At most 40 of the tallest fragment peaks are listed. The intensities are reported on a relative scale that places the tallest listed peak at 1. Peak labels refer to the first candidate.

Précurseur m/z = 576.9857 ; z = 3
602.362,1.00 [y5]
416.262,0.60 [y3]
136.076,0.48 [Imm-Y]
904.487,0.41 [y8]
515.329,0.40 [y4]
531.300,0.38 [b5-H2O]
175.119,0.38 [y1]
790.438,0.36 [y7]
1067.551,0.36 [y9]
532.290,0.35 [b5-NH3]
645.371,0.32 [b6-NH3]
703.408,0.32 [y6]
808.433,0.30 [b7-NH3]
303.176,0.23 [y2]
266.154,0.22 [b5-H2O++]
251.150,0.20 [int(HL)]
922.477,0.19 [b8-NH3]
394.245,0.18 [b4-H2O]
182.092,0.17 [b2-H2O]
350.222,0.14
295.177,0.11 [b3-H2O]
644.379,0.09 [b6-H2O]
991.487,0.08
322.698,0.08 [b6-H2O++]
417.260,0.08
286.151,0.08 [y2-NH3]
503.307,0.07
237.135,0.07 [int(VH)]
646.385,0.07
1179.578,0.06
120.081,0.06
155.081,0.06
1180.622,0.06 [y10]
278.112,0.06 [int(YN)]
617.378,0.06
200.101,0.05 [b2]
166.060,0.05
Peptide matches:
  QAIVHLYNSTSVLQR, probability 0.99
Error: +2.0 ppm
Bonds covered: 11 of 14
Order not fixed by the main ion series: Q1-A2, I3-H5

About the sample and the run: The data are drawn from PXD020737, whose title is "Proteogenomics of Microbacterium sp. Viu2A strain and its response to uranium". Taxonomy: Microbacterium sp. Shotgun proteomics of the bacterium Microbacterium sp. Viu2A exposed to 10 µM uranyl nitrate versus an unexposed control. Cells were sampled 30 min, 4 h and 24 h after exposure, and proteins were identified against a database derived from the strain's complete genome. The sample: strain: Viu2A. Protein cleavage by trypsin. Instrument for these spectra: Q Exactive HF.